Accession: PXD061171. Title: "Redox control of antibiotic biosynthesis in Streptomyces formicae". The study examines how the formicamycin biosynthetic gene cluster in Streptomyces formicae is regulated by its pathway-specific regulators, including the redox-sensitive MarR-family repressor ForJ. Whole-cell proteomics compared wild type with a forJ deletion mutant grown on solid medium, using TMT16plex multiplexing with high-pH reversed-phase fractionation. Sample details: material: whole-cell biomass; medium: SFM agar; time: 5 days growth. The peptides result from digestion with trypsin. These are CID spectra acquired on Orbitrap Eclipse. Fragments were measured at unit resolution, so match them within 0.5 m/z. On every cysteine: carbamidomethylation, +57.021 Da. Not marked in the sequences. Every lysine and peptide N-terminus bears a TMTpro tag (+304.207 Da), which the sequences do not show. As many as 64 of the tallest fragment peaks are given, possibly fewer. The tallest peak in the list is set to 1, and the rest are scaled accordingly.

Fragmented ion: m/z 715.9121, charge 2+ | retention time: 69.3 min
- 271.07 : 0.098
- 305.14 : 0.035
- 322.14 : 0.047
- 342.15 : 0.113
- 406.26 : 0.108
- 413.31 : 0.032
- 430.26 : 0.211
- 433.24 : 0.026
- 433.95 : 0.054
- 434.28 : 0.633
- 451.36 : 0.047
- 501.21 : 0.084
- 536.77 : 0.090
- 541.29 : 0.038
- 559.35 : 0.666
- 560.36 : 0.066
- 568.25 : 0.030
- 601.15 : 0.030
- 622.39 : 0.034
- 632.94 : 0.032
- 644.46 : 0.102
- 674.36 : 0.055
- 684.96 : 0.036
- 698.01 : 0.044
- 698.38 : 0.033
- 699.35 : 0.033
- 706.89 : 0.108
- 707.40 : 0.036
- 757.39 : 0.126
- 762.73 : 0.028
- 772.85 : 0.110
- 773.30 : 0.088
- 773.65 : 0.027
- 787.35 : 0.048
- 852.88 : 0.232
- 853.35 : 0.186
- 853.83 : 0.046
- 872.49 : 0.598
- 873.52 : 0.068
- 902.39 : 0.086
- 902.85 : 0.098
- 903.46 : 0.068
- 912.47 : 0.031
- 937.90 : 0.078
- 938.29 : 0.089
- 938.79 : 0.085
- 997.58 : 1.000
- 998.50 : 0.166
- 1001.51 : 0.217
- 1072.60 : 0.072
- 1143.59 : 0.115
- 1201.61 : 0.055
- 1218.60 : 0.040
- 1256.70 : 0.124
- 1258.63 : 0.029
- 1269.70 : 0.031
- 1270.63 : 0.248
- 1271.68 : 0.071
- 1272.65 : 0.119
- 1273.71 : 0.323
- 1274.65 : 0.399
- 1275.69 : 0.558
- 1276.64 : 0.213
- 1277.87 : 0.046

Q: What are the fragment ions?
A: y4 430.26, y5 +E 559.35, y6 +D 674.36, y7 +I 787.35, y9 +PL 997.58, b1 +E 434.28, b3 +PL 644.46, b4 +I 757.39, b5 +D 872.49, b6 +E 1001.51, b7 +A 1072.60, b8 +A 1143.59, b9 +L 1256.70, y3-NH3 342.15, y4-NH3 413.31, y5-H2O 541.29, a1 406.26, y2-NH3 or y5-H2O++ 271.07, prec-H2O++ 706.89, y5 iso1 560.36, b5 iso1 873.52, y9 iso1 998.50

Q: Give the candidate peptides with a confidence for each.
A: EPLIDEAALR
Confidence: firm
Other candidates: none in contention